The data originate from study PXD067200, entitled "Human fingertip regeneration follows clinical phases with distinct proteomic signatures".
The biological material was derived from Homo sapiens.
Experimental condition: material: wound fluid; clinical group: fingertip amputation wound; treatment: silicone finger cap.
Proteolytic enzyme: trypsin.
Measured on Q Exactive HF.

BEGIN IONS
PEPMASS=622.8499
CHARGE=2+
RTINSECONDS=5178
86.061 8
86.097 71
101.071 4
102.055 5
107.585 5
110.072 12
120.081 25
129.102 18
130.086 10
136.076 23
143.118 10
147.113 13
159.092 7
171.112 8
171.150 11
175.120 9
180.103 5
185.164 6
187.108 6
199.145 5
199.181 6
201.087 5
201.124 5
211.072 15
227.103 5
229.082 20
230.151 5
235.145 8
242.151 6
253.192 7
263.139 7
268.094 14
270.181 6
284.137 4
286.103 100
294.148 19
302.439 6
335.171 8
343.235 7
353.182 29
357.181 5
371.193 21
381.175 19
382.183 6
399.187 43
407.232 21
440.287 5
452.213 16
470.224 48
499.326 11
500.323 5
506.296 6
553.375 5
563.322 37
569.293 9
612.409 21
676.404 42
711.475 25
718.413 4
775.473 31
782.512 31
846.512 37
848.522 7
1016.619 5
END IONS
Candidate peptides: {"(+42.01)-ADGLAVIGVLM(+15.99)K": "high"}
Modifications: acetylation on the N-terminus and oxidation on M11
Formula: C55H97N13O17S
Precursor error: +0.5 ppm
Share of listed intensity explained: 76%
Backbone bonds with an ion: 10 of 11
Organism: Homo sapiens
Precursor neutral mass: 1243.685 Da
Peaks accounted for:
mz,ion
147.113,y1
294.148,y2
407.232,y3
506.296,y4
563.322,y5
676.404,y6
775.473,y7
846.512,y8
1016.619,y10
229.082,b2
286.103,b3
399.187,b4
470.224,b5
569.293,b6
129.102,y1-H2O
130.086,y1-NH3
230.151,y2-CH4SO
343.235,y3-CH4SO
499.326,y5-CH4SO
612.409,y6-CH4SO
711.475,y7-CH4SO
782.512,y8-CH4SO
211.072,b2-H2O
268.094,b3-H2O
381.175,b4-H2O
452.213,b5-H2O
86.061,a1
201.087,a2
371.193,a4
143.118,internal-GL-CO
171.112,internal-GL
242.151,internal-GLA
270.181,internal-VIG
86.097,Imm-L/I